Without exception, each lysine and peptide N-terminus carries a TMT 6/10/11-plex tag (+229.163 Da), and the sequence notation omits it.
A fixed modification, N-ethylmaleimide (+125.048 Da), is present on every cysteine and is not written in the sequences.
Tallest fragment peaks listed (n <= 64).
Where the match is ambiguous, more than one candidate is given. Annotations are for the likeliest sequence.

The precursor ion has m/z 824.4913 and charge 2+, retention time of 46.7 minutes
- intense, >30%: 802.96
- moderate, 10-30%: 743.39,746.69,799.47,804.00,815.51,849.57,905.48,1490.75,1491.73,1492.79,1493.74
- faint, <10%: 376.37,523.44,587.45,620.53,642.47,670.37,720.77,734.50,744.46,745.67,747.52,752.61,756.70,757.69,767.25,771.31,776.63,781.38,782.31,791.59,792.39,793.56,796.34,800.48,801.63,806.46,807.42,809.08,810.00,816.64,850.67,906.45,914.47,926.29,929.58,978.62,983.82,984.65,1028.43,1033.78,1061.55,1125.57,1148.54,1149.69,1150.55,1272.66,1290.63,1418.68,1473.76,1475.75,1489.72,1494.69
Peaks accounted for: b3 at 849.57; y4 at 799.47; p-H2O++ at 815.51; y6 at 1061.55; b1 at 587.45; y3 at 670.37; b5 at 1125.57; b6 at 1272.66; y1 at 376.37; y4 iso1 at 800.48; b4 at 978.62; y5 at 914.47; y2 at 523.44; y4-H2O at 781.38; b2 at 734.50; b3 iso1 at 850.67
Rank 1: KFDEFFK
Estimated confidence: very strong
Alternative assignments: none
Modifications: only the fixed ones | Formula: C72[13C]12H125N12[15N]3O18 | Theoretical neutral mass: 1646.9641 Da | Precursor error: +2.4 ppm | Intensity explained: 24% | Bonds covered: 6 of 6 | Protein's organism: Mus musculus | Neutral mass: 1646.968 Da

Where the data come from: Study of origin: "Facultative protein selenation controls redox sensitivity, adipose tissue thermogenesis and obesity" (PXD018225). Biological source: Mus musculus. The digest was prepared with trypsin. These are CID spectra acquired on LTQ Orbitrap Velos. Fragment tolerance: 0.5 m/z.